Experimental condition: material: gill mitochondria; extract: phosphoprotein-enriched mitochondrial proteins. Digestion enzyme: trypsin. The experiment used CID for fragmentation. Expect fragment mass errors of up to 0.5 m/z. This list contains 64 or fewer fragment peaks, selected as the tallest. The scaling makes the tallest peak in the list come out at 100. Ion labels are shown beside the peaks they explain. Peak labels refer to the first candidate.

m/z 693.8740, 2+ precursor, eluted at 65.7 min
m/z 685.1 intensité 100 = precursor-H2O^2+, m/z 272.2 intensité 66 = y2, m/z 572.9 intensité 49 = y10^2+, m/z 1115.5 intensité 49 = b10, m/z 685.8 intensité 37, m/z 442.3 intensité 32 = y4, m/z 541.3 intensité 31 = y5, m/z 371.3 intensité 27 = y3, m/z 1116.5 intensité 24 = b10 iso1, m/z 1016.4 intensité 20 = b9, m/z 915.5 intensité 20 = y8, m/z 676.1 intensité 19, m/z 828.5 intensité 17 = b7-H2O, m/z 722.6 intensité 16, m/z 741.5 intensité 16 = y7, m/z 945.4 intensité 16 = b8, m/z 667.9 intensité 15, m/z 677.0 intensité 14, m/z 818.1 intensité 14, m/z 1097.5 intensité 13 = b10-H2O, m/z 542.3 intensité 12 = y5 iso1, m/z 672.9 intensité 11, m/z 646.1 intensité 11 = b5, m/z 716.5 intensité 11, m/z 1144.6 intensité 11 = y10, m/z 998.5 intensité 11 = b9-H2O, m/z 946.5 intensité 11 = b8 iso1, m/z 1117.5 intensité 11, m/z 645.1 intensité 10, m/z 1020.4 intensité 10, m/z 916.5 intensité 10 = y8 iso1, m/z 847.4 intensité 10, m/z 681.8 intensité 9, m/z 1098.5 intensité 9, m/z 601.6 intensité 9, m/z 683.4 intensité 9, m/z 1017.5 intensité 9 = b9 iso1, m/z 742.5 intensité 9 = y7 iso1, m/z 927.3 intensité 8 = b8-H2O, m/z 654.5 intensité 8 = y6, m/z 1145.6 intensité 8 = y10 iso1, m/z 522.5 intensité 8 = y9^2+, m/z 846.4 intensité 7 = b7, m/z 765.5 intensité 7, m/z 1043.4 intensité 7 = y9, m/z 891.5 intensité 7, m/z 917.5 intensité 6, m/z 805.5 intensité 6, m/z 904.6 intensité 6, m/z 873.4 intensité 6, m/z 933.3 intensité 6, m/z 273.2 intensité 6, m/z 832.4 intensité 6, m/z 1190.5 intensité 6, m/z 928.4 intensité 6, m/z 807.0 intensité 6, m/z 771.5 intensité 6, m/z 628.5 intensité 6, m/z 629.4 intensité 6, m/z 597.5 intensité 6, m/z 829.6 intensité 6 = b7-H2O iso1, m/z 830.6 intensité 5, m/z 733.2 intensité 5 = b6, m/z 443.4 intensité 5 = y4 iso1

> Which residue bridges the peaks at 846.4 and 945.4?
The spacing comes out at 99.0. That corresponds to valine (V), residue mass 99.1.

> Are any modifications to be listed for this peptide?
Yes - propionamide on C5.

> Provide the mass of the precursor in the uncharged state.
The expression (m/z − 1.00728) × 2 evaluates to 1385.733 Da.

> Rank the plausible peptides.
  IETQC[+71.0371]SIVAVPR (prob. 0.90)